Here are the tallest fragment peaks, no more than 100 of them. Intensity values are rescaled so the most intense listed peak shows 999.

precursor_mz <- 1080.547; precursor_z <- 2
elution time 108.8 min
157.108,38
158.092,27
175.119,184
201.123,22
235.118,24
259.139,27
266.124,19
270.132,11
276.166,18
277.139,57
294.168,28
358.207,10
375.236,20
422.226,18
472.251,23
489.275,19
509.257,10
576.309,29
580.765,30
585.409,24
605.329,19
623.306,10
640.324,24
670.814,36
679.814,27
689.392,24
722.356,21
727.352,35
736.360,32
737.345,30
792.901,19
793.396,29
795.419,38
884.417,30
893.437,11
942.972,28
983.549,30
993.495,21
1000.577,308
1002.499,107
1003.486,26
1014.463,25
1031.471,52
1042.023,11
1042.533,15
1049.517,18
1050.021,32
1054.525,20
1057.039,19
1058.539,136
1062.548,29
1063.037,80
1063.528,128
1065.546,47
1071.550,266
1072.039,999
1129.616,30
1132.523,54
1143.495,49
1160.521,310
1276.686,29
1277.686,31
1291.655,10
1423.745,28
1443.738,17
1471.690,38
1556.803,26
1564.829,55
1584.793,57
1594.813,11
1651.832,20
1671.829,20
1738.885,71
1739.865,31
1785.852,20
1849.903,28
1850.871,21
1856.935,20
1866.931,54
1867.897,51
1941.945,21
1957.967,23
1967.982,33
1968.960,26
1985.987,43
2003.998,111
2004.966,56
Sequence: RHQSGGNFFEPTLLSNVTR
Confidence in the match: 0.99
Share of listed intensity explained: 80%
Cleavages seen: 17 of 18
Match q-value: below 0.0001
Protein: Succinate-semialdehyde dehydrogenase, mitochondrial (Aldh5a1, Q8BWF0)
Neutral mass: 2159.079 Da
Order taken from the database: P11-T12
Interpreted peaks: [(157.108, "y(1)-H2O"), (158.092, "y(1)-NH3"), (175.119, "y(1)"), (201.123, "int(LS)"), (259.139, "y(2)-NH3"), (266.124, "int(HQ)"), (276.166, "y(2)"), (277.139, "b(2)-NH3"), (294.168, "b(2)"), (358.207, "y(3)-NH3"), (375.236, "y(3)"), (422.226, "b(3)"), (472.251, "y(4)-NH3"), (489.275, "y(4)"), (509.257, "b(4)"), (576.309, "y(5)"), (580.765, "b(10) 2+"), (623.306, "b(6)"), (670.814, "b(12)-H2O 2+"), (679.814, "b(12) 2+"), (689.392, "y(6)"), (727.352, "b(13)-H2O 2+"), (736.360, "b(13) 2+"), (737.345, "b(7)"), (792.901, "b(14) 2+"), (793.396, "b(14) 2+ 13C"), (884.417, "b(8)"), (893.437, "b(16) 2+"), (942.972, "b(17) 2+"), (983.549, "y(9)-NH3"), (993.495, "b(18) 2+"), (1000.577, "y(9)"), (1002.499, "y(18) 2+"), (1003.486, "a(9)"), (1014.463, "b(9)-NH3"), (1031.471, "b(9)"), (1071.550, "precursor-H2O 2+"), (1072.039, "precursor-NH3 2+"), (1129.616, "y(10)"), (1132.523, "a(10)"), (1143.495, "b(10)-NH3"), (1160.521, "b(10)"), (1276.686, "y(11)"), (1277.686, "y(11) 13C"), (1423.745, "y(12)"), (1471.690, "b(13)"), (1556.803, "a(14)"), (1584.793, "b(14)"), (1594.813, "y(14)"), (1651.832, "y(15)"), (1671.829, "b(15)"), (1738.885, "y(16)"), (1785.852, "b(16)"), (1849.903, "y(17)-NH3"), (1866.931, "y(17)"), (1867.897, "b(17)-NH3"), (1967.982, "b(18)-H2O"), (1968.960, "b(18)-NH3"), (1985.987, "b(18)"), (2003.998, "y(18)")]

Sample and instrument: Sample organism: Mus musculus. Proteolysis: trypsin. Acquisition: HCD on Q Exactive Plus.